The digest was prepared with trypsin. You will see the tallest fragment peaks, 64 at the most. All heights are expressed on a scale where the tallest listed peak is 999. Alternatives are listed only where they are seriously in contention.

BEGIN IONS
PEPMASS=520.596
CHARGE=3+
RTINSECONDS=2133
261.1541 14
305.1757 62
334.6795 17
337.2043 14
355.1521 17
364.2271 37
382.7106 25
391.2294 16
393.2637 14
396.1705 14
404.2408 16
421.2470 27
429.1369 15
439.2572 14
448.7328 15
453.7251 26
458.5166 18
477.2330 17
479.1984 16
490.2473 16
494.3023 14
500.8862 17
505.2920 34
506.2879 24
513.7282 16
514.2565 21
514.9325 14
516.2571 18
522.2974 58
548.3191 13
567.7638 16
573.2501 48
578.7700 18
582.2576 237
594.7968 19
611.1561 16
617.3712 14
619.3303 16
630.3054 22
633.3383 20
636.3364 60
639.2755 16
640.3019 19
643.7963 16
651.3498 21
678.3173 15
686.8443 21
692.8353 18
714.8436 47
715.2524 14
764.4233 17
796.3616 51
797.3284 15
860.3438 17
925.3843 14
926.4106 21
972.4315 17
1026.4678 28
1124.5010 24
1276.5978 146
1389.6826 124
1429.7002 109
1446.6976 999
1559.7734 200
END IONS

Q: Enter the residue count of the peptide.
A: The peptide has 14 residues.

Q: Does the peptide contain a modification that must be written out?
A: The answer is yes: carbamidomethylation on C8.

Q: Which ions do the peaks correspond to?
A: 305.18 -> y3 +TGK | 404.24 -> y4 +V | 505.29 -> y5 +T | 636.34 -> y6 +M | 796.36 -> y7 +C[Carbamidomethyl] | 1026.47 -> y9 +TE | 513.73 -> y9^2 | 582.26 -> y10^2 +H | 1276.60 -> y11 +L | 1389.68 -> y12 +L | 1446.70 -> y13 +G | 764.42 -> b7 | 382.71 -> b7^2 | 578.77 -> b10^2 +C[Carbamidomethyl]MT | 573.25 -> y10-18^2 | 714.84 -> y13-18^2 | 617.37 -> b6-18 | 453.73 -> b8-18^2 | 514.93 -> prec-17^3 | 1559.77 -> prec

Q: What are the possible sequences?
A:
- LGLLHTEC[Carbamidomethyl]MTVTGK	very high, 99%

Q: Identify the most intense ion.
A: m/z 1446.6976, ion y13, the last 13 residues (GLLHTECMTVTGK), charge 1+.